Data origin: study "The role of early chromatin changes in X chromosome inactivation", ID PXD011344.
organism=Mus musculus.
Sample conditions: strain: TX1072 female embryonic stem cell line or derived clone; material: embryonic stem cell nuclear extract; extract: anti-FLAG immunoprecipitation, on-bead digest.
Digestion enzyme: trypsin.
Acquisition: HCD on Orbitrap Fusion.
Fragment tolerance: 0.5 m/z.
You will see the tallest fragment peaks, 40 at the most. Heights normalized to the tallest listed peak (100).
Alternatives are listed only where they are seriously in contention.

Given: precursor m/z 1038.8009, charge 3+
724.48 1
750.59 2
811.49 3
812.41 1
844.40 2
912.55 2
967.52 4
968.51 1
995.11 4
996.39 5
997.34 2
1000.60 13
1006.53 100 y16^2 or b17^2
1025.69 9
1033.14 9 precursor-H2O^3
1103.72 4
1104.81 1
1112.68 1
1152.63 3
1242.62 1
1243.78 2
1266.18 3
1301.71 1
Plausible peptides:
#1 RKISNDMEEMCGILDLYMYEDLNYR - 0.60
#2 something else - 0.40
Observed mass: 3113.381 Da